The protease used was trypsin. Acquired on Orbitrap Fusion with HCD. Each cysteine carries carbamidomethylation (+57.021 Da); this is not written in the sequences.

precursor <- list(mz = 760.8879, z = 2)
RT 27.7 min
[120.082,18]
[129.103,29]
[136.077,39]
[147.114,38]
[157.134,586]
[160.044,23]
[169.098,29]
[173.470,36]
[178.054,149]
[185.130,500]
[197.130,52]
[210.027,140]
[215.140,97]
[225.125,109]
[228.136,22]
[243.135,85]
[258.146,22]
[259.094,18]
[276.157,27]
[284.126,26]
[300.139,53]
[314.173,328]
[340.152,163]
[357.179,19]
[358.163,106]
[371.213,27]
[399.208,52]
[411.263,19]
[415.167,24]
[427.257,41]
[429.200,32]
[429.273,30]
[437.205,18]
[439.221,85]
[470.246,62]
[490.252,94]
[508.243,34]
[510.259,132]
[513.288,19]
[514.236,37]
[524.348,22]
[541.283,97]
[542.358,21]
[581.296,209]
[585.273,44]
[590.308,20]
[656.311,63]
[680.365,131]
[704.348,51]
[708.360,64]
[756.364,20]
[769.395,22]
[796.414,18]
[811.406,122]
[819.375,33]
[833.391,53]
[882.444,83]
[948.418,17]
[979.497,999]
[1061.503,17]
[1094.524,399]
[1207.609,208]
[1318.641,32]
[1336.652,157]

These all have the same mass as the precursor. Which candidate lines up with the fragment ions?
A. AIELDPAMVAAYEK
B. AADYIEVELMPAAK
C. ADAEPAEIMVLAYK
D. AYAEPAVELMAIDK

A
Matching the b and y ions to the spectrum gives 16 for A, 1 for B, 1 for C and 1 for D.

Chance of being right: 99%
Interpreted peaks: 129.103 is y1-H2O; 136.077 is imm Y; 147.114 is y1; 157.134 is a2; 169.098 is int. PA; 185.130 is b2; 215.140 is int. IE-CO; 225.125 is int. IE-H2O; 243.135 is int. IE; 258.146 is y2-H2O; 276.157 is y2; 284.126 is int. DPA; 300.139 is int. PAM; 314.173 is b3; 340.152 is int. ELD-H2O; 358.163 is int. ELD; 399.208 is int. PAMV; 415.167 is int. DPAM; 427.257 is b4; 439.221 is y3; 470.246 is int. PAMVA; 490.252 is y9^2; 510.259 is y4; 541.283 is int. PAMVAA; 581.296 is y5; 680.365 is y6; 811.406 is y7; 882.444 is y8; 979.497 is y9; 1094.524 is y10; 1207.609 is y11; 1318.641 is y12-H2O; 1336.652 is y12